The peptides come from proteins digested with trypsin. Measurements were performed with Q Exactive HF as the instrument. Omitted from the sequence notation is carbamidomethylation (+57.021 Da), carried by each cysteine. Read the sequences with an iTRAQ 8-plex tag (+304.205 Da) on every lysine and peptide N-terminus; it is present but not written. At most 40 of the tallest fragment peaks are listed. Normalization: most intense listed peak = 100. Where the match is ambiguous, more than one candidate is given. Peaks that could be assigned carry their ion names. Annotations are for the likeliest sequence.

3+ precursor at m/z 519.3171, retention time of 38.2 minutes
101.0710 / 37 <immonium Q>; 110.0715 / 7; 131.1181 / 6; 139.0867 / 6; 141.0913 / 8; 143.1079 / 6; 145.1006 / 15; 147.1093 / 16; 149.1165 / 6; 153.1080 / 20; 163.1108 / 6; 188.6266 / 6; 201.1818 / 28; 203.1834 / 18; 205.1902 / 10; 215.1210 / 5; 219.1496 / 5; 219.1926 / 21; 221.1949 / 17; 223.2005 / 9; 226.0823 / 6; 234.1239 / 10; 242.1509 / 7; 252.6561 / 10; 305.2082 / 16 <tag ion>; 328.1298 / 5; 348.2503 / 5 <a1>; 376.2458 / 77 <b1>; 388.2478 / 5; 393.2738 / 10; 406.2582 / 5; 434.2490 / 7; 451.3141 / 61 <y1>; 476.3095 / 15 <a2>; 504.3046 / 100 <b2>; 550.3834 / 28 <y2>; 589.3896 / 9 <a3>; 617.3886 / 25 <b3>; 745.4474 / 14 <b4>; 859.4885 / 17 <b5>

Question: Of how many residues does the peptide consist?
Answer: Residue count: 8.

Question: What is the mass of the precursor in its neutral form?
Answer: Neutral mass: 1554.929 Da; formula: (m/z − 1.00728) × 3.

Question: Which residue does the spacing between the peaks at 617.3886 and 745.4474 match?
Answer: The step is 128.0588; glutamine (Q) has residue mass 128.0586 and matches it.

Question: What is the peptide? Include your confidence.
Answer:
* AQLQNFVK (99%)

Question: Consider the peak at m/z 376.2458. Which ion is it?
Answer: That peak, m/z 376.2458, is b1: the first residue (A), charge 1+.